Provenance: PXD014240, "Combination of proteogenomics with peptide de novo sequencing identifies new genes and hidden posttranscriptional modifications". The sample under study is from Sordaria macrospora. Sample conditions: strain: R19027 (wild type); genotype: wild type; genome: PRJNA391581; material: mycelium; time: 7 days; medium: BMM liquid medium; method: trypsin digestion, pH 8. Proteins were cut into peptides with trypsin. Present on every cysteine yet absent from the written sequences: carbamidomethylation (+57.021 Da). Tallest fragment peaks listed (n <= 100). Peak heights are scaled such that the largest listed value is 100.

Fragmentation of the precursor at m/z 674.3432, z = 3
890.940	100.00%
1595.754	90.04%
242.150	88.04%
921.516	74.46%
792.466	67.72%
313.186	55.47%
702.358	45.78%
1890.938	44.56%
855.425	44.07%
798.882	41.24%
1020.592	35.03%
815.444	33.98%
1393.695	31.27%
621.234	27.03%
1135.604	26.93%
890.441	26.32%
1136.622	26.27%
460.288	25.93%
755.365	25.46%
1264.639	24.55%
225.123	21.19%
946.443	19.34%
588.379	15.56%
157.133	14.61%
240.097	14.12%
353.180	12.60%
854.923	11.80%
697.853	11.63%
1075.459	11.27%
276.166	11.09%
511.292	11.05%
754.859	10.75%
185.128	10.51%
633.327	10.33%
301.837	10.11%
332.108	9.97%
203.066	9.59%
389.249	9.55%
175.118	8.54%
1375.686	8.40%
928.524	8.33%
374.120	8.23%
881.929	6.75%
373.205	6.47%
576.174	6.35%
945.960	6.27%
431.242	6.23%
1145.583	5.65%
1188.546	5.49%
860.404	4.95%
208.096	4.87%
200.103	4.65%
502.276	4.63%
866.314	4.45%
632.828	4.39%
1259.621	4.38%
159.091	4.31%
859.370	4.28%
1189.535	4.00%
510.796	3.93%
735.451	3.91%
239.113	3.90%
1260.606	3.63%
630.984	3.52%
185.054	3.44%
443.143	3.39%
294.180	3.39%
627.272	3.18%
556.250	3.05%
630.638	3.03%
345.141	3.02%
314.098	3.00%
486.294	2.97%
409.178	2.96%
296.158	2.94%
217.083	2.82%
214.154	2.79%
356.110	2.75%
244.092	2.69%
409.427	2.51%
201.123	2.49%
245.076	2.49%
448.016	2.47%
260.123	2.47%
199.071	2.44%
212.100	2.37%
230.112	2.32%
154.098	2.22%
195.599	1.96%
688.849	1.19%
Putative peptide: IQALSDEEDVEGFKAITR (99%)
Calculated mass: 2020.0113 Da
Error: -1.7 ppm
Intensity explained: 55%
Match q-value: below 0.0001
Order not fixed by the main ion series: I1-Q2
Ions assigned: 157.13 -> int(AL-CO) | 175.12 -> y1 | 185.05 -> int(SD-H2O) | 185.13 -> int(AL) | 200.10 -> int(QA) | 201.12 -> int(LS) | 203.07 -> int(SD) | 214.15 -> a2 | 217.08 -> int(DE-CO) | 225.12 -> b2-NH3 | 242.15 -> b2 | 245.08 -> int(DE) | 276.17 -> y2 | 296.16 -> b3-NH3 | 313.19 -> b3 | 314.10 -> int(SDE-H2O) | 332.11 -> int(SDE) | 356.11 -> int(DEE-H2O) | 374.12 -> int(DEE) | 389.25 -> y3 | 460.29 -> y4 | 502.28 -> y9-NH3^2+ | 510.80 -> y9^2+ | 588.38 -> y5 | 632.83 -> y11^2+ | 688.85 -> y12-NH3^2+ | 735.45 -> y6 | 754.86 -> y13^2+ | 792.47 -> y7 | 854.92 -> y15^2+ | 881.93 -> y16-NH3^2+ | 890.44 -> y16^2+ | 921.52 -> y8 | 945.96 -> y17-NH3^2+ | 1020.59 -> y9 | 1135.60 -> y10 | 1264.64 -> y11 | 1375.69 -> y12-H2O | 1393.70 -> y12 | 1595.75 -> y14
Probably mixed in: QQLYTQDSEIIAEAHFK (3+, m/z 674.33): 294.18 -> y2 | 431.24 -> y3 | 702.36 -> y6 | 815.44 -> y7 | 928.52 -> y8 | 1259.62 -> y11